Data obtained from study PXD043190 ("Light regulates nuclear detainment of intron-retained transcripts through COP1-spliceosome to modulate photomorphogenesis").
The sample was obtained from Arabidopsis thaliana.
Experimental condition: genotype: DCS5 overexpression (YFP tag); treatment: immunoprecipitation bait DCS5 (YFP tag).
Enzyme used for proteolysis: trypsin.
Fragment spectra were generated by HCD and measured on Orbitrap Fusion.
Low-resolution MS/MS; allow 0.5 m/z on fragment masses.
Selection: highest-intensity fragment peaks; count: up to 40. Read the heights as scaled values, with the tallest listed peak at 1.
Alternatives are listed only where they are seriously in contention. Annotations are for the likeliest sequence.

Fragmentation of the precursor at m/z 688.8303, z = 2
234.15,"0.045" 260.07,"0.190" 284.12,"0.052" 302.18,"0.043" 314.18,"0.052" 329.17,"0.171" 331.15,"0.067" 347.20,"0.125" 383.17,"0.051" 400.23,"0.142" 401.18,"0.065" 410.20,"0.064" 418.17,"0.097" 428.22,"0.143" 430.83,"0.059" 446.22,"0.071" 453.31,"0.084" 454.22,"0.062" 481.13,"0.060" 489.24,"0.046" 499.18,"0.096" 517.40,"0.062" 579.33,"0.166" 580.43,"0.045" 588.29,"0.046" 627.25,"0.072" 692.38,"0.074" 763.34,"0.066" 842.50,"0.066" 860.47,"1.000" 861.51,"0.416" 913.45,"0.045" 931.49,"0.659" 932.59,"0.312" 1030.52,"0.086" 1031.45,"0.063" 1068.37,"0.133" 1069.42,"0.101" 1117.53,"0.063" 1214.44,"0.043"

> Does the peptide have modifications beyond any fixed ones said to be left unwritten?
No, none.

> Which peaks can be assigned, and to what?
y2 +SK = 234.15 | y5 +SEE = 579.33 | y6 +I = 692.38 | y7 +A = 763.34 | y8 +P = 860.47 | y8++ = 430.83 | y9 +A = 931.49 | y10 +V = 1030.52 | y11 +S = 1117.53 | b3 +SGD = 260.07 | b4 +S = 347.20 | b5 +V = 446.22 | b6 +A = 517.40 | y8-H2O = 842.50 | y9-H2O = 913.45 | b4-H2O = 329.17 | b5-H2O = 428.22 | b6-H2O = 499.18 | a5 = 418.17 | a6 = 489.24 | y5 M+1 = 580.43 | y8 M+1 = 861.51 | y9 M+1 = 932.59 | y10 M+1 = 1031.45

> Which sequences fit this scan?
SGDSVAPAISEESK
Match confidence: very high
Also possible: none

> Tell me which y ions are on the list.
y2, y5, y6, y7, y8, y9, y10 and y11.

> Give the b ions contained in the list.
b3, b4, b5 and b6.